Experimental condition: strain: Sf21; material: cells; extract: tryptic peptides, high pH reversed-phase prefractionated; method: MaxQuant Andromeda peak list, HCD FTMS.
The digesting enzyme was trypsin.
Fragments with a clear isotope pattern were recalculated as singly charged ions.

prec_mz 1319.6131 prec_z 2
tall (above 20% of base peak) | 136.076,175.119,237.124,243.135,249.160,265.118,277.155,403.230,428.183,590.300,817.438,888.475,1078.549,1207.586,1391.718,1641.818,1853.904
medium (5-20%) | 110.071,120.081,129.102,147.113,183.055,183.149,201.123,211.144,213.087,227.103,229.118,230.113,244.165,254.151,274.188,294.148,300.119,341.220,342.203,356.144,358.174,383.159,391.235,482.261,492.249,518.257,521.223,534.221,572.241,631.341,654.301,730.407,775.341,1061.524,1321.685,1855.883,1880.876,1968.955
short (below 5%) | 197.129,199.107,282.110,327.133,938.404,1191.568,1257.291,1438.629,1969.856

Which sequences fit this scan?
TYYLEDPDSYALEW[Trp->Kynurenin]ASVIDEVR (high, 90%)

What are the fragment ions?
265.118 -> b2 | 1853.904 -> y16 | 136.076 -> imm(Y) | 428.183 -> b3 | 237.124 -> a2 | 1391.718 -> y12 | 1207.586 -> y10 | 175.119 -> y1 | 1078.549 -> y9 | 249.160 -> internal YL-CO | 277.155 -> internal YL | 888.475 -> y8 | 817.438 -> y7 | 1641.818 -> y14 | 243.135 -> internal LE | 403.230 -> y3 | 274.188 -> y2 | 521.223 -> internal YLED | 229.118 -> internal ID | 518.257 -> y4 | 631.341 -> y5 | 201.123 -> internal ID-CO | 1061.524 -> y9-NH3 | 300.119 -> internal PDS | 213.087 -> internal DP | 534.221 -> internal PDSYA | 730.407 -> y6 | 327.133 -> internal YY | 282.110 -> internal PDS-H2O

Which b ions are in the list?
b2 and b3.

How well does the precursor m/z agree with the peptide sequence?
The m/z calculates to 1319.6134, so the error is -0.2 ppm.

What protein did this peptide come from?
3-phosphoinositide-dependent protein kinase 1 (LOC118272397, A0A2H1X0M6, Spodoptera frugiperda), residues 542 to 563 (shared; other genes: 1).